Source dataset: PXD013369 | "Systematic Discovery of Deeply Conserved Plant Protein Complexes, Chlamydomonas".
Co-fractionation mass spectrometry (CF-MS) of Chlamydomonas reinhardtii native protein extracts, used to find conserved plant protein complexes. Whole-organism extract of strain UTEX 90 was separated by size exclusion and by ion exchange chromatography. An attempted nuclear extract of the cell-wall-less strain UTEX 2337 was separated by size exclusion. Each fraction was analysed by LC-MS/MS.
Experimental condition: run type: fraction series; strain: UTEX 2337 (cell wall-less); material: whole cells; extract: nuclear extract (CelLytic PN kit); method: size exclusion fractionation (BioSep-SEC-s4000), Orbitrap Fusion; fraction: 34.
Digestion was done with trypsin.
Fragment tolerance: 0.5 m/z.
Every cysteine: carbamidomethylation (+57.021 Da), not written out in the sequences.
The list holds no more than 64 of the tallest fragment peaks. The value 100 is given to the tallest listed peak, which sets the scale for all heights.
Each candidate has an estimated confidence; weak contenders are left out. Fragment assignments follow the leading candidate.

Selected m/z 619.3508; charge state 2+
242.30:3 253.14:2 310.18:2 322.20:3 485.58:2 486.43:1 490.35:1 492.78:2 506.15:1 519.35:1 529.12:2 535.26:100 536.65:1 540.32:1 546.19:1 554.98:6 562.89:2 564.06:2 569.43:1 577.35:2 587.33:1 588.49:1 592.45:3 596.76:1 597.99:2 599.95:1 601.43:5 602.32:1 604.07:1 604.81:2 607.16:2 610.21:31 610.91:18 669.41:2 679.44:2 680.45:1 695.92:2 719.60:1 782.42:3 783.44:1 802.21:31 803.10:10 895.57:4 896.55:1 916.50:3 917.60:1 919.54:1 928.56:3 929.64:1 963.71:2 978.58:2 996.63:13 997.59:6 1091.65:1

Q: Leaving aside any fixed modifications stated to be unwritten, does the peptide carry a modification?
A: Modifications to report: none.

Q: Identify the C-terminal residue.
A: It is lysine (K).

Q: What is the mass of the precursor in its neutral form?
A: (m/z − 1.00728) × 2 = 1236.687 Da.

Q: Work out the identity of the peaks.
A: y2 +YK (310.18); y7 (895.57); y8 +T (996.63); y9++ +K (562.89); b2 +LK (242.30); b8 (928.56); y8-H2O (978.58); precursor-H2O++ (610.21); y7 iso1 (896.55); b8 iso1 (929.64); y8 iso1 (997.59)

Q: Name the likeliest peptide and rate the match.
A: LKTLLETEYK
Posterior probability: 0.99
Lower-ranked matches: none close

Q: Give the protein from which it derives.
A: HTH La-type RNA-binding domain-containing protein (CHLRE_10g441200v5, A0A2K3DAI3), residues 966 to 975.

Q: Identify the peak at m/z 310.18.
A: At m/z 310.18 the ion is y2, which denotes the last 2 residues (YK), charge 1+.

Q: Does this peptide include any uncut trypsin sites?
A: The missed-cleavage count is 1, with no cut after K2.

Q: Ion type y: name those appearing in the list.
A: y2, y7, y8 and y9.